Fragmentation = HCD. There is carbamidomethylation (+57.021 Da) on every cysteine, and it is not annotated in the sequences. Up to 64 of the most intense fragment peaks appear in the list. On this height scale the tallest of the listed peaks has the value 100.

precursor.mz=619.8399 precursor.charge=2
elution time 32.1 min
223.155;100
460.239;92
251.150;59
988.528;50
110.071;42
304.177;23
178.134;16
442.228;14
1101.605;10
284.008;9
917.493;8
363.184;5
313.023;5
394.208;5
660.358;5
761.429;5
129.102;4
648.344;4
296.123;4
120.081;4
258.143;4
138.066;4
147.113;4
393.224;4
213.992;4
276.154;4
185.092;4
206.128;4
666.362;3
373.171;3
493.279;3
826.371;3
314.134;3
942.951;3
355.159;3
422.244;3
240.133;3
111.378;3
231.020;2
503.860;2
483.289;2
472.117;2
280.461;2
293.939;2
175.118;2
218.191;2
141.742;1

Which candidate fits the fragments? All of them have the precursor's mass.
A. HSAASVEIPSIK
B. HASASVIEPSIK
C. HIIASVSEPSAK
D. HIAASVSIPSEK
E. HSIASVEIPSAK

Answer: D

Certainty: confident
Fragment ions: y1 +K = 147.113, y2 +E = 276.154, y3 +S = 363.184, y4 +P = 460.239, y6 +SI = 660.358, y9 +ASV = 917.493, y10 +A = 988.528, y11 +I = 1101.605, b2 +HI = 251.150, b4 +AA = 393.224, b7 +SVS = 666.362, y1-H2O = 129.102, y2-H2O = 258.143, y4-H2O = 442.228, b3-H2O = 304.177, b7-H2O = 648.344, b8-H2O = 761.429, a2 = 223.155, int PS = 185.092, int PSE-H2O = 296.123, int PSE = 314.134, H immonium = 110.071